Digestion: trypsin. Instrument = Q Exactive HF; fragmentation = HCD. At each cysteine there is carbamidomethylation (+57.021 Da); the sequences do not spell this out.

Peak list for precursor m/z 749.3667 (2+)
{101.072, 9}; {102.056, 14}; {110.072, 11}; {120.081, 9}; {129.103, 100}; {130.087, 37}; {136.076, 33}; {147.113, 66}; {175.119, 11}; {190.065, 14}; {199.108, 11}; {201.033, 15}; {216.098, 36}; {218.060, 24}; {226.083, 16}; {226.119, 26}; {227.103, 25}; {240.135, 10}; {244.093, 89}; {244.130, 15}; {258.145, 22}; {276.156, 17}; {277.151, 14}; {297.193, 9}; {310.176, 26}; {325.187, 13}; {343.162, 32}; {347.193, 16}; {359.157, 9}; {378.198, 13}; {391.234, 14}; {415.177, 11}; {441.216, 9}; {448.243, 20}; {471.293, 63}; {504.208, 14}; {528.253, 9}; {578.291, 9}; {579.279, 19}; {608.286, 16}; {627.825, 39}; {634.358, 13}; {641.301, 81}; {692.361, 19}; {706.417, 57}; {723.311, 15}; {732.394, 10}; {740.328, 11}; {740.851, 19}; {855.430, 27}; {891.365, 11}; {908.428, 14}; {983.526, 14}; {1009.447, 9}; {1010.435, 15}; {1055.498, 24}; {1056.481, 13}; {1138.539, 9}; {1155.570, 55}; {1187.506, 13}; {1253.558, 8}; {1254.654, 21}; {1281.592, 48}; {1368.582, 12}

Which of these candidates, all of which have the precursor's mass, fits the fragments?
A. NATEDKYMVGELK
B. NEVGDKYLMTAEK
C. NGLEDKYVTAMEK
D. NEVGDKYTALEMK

B (NEVGDKYLMTAEK). Matched b and y ions: 1 for A, 14 for B, 3 for C and 10 for D.

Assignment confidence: 0.99
Fragment matches: y1-H2O = 129.103; b2 = 244.093; y1 = 147.113; y10 = 1155.570; y11++ = 627.825; y1-NH3 = 130.087; a2 = 216.098; imm(Y) = 136.076; b3 = 343.162; y7 = 855.430; y2-H2O = 258.145; y11 = 1254.654; y4 = 448.243; parent-NH3++ = 740.851; y6 = 692.361; y5 = 579.279; y2 = 276.156; b2-H2O = 226.083; y3 = 347.193; DK internal = 244.130; y8 = 983.526; imm(E) = 102.056; y10-NH3 = 1138.539; y10++ = 578.291